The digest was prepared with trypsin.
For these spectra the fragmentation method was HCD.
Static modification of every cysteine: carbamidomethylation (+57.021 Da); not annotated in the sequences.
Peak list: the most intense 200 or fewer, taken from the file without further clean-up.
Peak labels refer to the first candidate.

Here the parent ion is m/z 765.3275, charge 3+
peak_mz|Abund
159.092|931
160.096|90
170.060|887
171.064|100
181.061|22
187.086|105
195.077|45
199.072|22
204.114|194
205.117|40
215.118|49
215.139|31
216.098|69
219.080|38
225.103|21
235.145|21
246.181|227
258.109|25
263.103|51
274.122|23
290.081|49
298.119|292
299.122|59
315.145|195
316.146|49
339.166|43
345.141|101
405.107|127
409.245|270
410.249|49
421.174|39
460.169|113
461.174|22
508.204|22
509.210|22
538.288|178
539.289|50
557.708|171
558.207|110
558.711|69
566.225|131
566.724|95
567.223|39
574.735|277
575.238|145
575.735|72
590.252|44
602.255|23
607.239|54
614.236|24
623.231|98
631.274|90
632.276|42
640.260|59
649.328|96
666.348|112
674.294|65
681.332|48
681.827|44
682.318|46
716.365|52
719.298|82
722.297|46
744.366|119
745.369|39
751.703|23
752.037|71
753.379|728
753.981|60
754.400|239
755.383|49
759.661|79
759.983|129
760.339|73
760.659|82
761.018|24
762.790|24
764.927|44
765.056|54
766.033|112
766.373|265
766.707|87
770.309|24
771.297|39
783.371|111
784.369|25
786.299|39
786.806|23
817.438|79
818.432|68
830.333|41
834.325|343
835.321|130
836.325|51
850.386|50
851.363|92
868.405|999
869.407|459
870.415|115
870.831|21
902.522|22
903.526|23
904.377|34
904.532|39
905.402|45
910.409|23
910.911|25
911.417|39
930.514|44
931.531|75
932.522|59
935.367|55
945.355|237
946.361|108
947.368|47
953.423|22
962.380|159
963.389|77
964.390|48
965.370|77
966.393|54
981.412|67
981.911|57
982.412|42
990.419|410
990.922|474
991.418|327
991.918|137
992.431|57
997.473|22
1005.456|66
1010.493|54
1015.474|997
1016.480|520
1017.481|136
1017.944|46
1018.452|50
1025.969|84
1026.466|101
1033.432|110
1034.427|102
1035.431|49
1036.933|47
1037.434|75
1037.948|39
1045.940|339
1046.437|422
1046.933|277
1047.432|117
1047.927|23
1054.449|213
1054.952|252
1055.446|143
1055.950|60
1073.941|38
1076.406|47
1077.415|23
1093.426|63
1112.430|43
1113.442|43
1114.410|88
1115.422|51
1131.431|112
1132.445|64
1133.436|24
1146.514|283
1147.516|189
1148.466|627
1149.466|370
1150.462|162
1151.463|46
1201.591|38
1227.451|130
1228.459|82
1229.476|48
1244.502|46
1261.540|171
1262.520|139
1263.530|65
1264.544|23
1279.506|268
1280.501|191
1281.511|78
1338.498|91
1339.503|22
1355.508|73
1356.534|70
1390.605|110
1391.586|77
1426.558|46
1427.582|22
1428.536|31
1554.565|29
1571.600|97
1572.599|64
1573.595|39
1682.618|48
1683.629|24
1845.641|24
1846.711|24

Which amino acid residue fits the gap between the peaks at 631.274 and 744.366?
The residue mass of leucine or isoleucine (L/I) is 113.084, which matches the gap of 113.092.

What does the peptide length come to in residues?
Residue count: 17.

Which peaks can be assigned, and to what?
246.181 y2; 409.245 y3; 538.288 y4; 666.348 y5; 753.379 y6; 868.405 y7; 1015.474 y8; 1146.514 y9; 1261.540 y10; 910.409 y14^2; 990.419 y15^2; 1054.449 y16^2; 315.145 b2; 631.274 b4; 744.366 b5; 1033.432 b7; 1148.466 b8; 574.735 b8^2; 1279.506 b9; 640.260 b9^2; 771.297 b11^2; 997.473 y8-H2O; 981.412 y15-H2O^2; 1045.940 y16-NH3^2; 298.119 b2-NH3; 1131.431 b8-NH3; 566.225 b8-NH3^2; 762.790 b11-NH3^2; 716.365 a5; 216.098 int. SQ; 258.109 int. QE; 263.103 int. FD; 274.122 int. IC; 290.081 int. CE; 345.141 int. SQE; 405.107 int. CED; 421.174 int. QEY; 460.169 int. DSQE; 508.204 int. SQEY; 590.252 int. CRIC; 159.092 imm W; 160.096 imm W M+1; 299.122 b2-NH3 M+1; 316.146 b2 M+1; 410.249 y3 M+1; 461.174 int. DSQE M+1; 539.289 y4 M+1; 566.724 b8-NH3^2 M+1; 567.223 b8-NH3^2 M+2; 575.238 b8^2 M+1; 575.735 b8^2 M+2; 632.276 b4 M+1; 745.369 b5 M+1; 869.407 y7 M+1; 870.415 y7 M+2; 910.911 y14^2 M+1; 911.417 y14^2 M+2; 981.911 y15-H2O^2 M+1; 982.412 y15-H2O^2 M+2; 990.922 y15^2 M+1; 991.418 y15^2 M+2; 991.918 y15^2 M+3; 1016.480 y8 M+1; 1017.481 y8 M+2; 1034.427 b7 M+1; 1035.431 b7 M+2; 1046.437 y16-NH3^2 M+1; 1046.933 y16-NH3^2 M+2; 1047.432 y16-NH3^2 M+3; 1054.952 y16^2 M+1; 1055.446 y16^2 M+2; 1055.950 y16^2 M+3; 1147.516 y9 M+1; 1149.466 b8 M+1; 1150.462 b8 M+2; 1151.463 b8 M+3; 1280.501 b9 M+1; 1281.511 b9 M+2

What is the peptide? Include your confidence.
{"WQCRICEDMFDSQEYVK": 0.99}

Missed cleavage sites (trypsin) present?
1, after R4.

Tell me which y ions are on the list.
y2, y3, y4, y5, y6, y7, y8, y9, y10, y14, y15 and y16.